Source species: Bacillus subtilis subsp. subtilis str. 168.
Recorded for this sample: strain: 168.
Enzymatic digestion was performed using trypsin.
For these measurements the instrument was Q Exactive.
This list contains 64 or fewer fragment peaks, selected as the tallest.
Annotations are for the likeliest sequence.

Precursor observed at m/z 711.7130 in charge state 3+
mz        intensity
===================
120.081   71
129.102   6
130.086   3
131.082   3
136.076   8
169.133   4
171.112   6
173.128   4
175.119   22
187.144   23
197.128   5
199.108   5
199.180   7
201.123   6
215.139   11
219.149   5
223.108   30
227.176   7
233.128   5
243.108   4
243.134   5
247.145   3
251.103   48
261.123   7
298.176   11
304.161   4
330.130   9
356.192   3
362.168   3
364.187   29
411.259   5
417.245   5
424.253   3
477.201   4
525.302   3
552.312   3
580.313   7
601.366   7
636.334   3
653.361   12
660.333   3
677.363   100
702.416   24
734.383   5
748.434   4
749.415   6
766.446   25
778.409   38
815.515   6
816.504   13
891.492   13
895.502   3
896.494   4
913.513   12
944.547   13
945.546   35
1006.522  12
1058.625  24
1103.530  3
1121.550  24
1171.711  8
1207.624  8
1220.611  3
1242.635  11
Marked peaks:
| m/z | ion |
|---|---|
| 175.119 | y1 +R |
| 304.161 | y2 +E |
| 417.245 | y3 +I |
| 580.313 | y4 +Y |
| 677.363 | y5 +P |
| 778.409 | y6 +T |
| 891.492 | y7 +L |
| 1006.522 | y8 +D |
| 1121.550 | y9 +D |
| 1220.611 | y10 +V |
| 199.108 | b2 +TP |
| 298.176 | b3 +V |
| 411.259 | b4 +I |
| 525.302 | b5 +N |
| 653.361 | b7 +GA |
| 766.446 | b8 +L |
| 913.513 | b9 +F |
| 1242.635 | b12 +VDD |
| 660.333 | y5-NH3 |
| 1103.530 | y9-H2O |
| 636.334 | b7-NH3 |
| 748.434 | b8-H2O |
| 749.415 | b8-NH3 |
| 895.502 | b9-H2O |
| 896.494 | b9-NH3 |
| 171.112 | a2 |
| 169.133 | int PV-CO |
| 187.144 | int LT-CO |
| 197.128 | int PV |
| 215.139 | int LT |
| 219.149 | int FV-CO |
| 233.128 | int PY-CO |
| 243.108 | int NGA |
| 243.134 | int IE |
| 247.145 | int FV |
| 261.123 | int PY |
| 330.130 | int VDD |
| 356.192 | int INGA |
| 362.168 | int FVD |
| 424.253 | int PVIN |
| 477.201 | int FVDD |
| 552.312 | int PVINGA |
| 120.081 | immonium F |
| 136.076 | immonium Y |
Match: TPVINGALFVDDLTPYIER - 99%
Chemical formula: C98H153N23O30; Calculated monoisotopic mass: 2132.1154 Da; Mass error: +0.8 ppm; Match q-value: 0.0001; Source protein: Mannitol-1-phosphate 5-dehydrogenase (mtlD, P42957); Protein's organism: Bacillus subtilis